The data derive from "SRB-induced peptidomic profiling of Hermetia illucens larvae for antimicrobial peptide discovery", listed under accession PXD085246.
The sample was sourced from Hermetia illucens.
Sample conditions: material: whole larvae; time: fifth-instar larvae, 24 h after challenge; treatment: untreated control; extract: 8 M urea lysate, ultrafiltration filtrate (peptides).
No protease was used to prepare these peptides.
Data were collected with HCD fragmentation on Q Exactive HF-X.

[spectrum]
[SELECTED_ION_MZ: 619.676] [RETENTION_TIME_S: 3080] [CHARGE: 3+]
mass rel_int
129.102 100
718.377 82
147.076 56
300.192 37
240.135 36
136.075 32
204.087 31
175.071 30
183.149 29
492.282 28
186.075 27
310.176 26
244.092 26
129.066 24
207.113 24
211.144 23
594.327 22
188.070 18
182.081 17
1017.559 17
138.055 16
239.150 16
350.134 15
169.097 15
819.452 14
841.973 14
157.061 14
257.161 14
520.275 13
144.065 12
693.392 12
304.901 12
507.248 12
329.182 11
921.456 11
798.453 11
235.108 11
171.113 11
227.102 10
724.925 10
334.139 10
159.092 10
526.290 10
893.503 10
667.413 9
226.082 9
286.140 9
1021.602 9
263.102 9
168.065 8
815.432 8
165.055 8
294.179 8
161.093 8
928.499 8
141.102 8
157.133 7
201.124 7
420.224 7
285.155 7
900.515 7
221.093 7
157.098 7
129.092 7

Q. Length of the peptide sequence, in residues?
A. The peptide is 17 residues long.

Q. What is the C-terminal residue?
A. Y, tyrosine.

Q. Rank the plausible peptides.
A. SSSFDALKKSLVGVQKY
Confidence in the match: very strong, 99%
Other candidates: none close

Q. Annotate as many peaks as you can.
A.
* 182.08 = y1
* 310.18 = y2
* 594.33 = y5
* 693.39 = y6
* 893.50 = y8
* 1021.60 = y9
* 667.41 = y12^2
* 724.93 = y13^2
* 798.45 = y14^2
* 841.97 = y15^2
* 175.07 = b2
* 420.22 = y3-H2O
* 520.28 = y4-NH3
* 157.06 = b2-H2O
* 244.09 = b3-H2O
* 147.08 = a2
* 285.16 = int GVQ
* 300.19 = int SLV
* 334.14 = int FDA
* 350.13 = int SFD
* 136.08 = imm Y